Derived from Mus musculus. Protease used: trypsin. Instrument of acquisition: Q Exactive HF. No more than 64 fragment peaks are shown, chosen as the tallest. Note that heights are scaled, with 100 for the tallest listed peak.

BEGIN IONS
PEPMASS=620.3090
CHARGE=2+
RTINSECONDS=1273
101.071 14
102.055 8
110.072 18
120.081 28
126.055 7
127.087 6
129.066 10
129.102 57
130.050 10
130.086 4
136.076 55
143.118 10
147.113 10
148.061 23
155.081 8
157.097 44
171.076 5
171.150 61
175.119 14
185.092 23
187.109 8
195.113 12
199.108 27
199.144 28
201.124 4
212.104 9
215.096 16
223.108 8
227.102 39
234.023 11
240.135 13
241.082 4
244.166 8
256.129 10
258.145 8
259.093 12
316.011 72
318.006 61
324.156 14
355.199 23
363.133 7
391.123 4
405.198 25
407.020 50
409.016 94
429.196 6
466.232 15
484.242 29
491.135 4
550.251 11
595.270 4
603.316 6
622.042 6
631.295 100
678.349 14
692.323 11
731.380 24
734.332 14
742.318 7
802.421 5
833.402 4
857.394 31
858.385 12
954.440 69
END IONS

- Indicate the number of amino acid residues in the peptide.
  11 amino acid residues.

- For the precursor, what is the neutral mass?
  Taking the proton mass 1.00728 off the m/z and then multiplying by 2 gives 1238.603 Da.

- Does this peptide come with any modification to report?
  The answer is no.

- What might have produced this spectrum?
  1) VVSPPEPEKEE (very high, 99%)

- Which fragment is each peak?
  102.055 is imm E, 130.050 is y1-H2O, 148.061 is y1, 171.150 is a2, 199.144 is b2, 259.093 is y2-H2O, 324.156 is internal PPE, 355.199 is internal PEK, 405.198 is y3, 429.196 is y7++, 484.242 is internal EPEK, 550.251 is internal PPEPE, 631.295 is y5, 678.349 is internal PPEPEK, 742.318 is y6-H2O, 857.394 is y7, 954.440 is y8

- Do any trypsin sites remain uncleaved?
  The number of missed sites is 1: after K9.

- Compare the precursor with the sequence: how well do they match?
  A theoretical m/z of 620.3088 puts the error at +0.3 ppm.